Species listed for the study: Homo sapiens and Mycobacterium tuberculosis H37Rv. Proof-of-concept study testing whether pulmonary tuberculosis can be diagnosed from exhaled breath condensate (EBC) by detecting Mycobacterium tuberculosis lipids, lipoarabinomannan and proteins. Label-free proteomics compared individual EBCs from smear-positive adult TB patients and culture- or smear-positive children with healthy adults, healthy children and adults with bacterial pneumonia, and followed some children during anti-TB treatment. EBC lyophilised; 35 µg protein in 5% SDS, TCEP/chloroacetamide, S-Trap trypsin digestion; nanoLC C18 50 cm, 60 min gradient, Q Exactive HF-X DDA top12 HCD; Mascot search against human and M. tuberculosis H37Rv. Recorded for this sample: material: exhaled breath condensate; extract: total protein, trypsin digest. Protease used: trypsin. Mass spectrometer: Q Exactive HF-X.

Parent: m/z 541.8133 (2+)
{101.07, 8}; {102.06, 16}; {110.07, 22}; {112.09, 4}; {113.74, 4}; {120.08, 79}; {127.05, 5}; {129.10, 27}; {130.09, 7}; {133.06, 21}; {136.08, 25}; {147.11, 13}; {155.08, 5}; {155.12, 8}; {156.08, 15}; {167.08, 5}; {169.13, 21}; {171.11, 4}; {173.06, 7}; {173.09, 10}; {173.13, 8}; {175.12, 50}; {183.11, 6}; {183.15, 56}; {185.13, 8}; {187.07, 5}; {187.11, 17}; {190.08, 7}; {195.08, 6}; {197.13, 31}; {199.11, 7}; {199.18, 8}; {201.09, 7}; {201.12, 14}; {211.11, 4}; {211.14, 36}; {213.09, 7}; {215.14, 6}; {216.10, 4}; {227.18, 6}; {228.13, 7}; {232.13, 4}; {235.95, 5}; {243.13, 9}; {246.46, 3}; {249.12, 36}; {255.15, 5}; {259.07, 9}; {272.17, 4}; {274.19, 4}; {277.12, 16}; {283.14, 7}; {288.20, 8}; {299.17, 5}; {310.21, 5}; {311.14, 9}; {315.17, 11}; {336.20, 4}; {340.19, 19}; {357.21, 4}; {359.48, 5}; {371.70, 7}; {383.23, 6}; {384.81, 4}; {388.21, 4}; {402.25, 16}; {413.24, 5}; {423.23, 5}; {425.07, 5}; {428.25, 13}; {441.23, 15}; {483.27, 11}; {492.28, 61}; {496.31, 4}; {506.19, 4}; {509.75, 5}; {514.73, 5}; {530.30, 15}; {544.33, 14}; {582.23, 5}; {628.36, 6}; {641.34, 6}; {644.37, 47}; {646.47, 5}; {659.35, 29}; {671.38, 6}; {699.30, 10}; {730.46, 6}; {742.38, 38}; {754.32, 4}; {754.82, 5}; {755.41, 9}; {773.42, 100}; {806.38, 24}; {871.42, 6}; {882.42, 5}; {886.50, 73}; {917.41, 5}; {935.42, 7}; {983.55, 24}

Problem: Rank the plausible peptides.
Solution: VPLETPATVR (99%)

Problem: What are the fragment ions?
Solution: immonium E = 102.06 | immonium R-NH3 = 112.09 | a2 = 169.13 | y1 = 175.12 | b2 = 197.13 | y2 = 274.19 | b3 = 310.21 | int PLE = 340.19 | int PLET = 441.23 | y9-H2O²⁺ = 483.27 | y9²⁺ = 492.28 | y6 = 644.37 | y7-H2O = 755.41 | y7 = 773.42 | y8 = 886.50 | y9 = 983.55

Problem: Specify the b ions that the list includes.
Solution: b2 and b3.

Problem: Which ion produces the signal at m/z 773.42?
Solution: Peak m/z 773.42 -> y7: the last 7 residues (ETPATVR), charge 1+.

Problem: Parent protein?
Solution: Conserved protein (Rv0530, O06396, Mycobacterium tuberculosis), residues 199 to 208.